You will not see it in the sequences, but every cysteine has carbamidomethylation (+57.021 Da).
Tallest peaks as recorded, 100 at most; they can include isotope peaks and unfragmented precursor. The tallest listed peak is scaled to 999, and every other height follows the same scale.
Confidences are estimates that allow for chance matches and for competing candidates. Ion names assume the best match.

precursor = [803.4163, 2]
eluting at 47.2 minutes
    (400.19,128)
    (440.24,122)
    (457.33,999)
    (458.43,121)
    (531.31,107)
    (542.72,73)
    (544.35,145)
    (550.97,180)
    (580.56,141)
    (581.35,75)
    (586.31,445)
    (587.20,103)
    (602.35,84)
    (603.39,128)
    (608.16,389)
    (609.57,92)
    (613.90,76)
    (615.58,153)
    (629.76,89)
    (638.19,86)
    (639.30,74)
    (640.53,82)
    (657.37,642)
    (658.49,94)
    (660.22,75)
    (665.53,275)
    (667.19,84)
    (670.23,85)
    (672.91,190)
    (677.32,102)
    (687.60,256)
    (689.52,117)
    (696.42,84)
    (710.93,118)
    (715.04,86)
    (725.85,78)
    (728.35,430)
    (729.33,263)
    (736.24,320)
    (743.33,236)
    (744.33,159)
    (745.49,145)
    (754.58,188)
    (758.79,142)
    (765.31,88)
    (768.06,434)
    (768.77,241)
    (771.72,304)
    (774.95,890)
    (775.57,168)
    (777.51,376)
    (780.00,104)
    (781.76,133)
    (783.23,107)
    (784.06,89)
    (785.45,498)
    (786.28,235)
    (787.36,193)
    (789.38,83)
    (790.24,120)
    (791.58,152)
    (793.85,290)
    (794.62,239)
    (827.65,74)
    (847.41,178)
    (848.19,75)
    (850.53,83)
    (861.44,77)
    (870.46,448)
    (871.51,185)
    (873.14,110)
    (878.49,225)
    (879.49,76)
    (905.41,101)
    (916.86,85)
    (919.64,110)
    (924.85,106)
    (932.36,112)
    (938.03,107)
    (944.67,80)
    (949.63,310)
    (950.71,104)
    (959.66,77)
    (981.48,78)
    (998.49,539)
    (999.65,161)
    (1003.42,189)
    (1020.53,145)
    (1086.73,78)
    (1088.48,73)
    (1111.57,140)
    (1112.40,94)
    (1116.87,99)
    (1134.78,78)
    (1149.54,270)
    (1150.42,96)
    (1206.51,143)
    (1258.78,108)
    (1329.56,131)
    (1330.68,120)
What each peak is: y4 457.33, y5 586.31, y6 657.37, y7 728.35, y9 870.46, y10 998.49, y11 1111.57, y12 1258.78, y13 1329.56, y13 2+ 665.53, b8 878.49, b9 949.63, b10 1020.53, b11 1149.54, b12 1206.51, y4-NH3 440.24, y10-NH3 981.48, b7-H2O 789.38, b8-NH3 861.44, y3 or y8 2+ 400.19, y4 iso1 458.43, y5 iso1 587.20, y6 iso1 658.49, y7 iso1 729.33, y9 iso1 871.51, b8 iso1 879.49, b9 iso1 950.71, y10 iso1 999.65, y11 iso1 1112.40, b11 iso1 1150.42, y13 iso1 1330.68
Best candidate: YLAM[Oxidation]IQAAAAEGPQR
ID confidence: very high
Alternatives: none
Monoisotopic mass: 1604.7981 Da
Mass error: +12.4 ppm
Share of listed intensity explained: 40%
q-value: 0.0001
Observed mass: 1604.818 Da

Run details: Experimental condition: organism: Azotobacter chroococcum; strain: NCIMB 8003; material: cells. The proteins were cleaved with trypsin. The instrument in this experiment was Orbitrap Fusion; ions were fragmented by CID. Fragment tolerance: 0.5 m/z.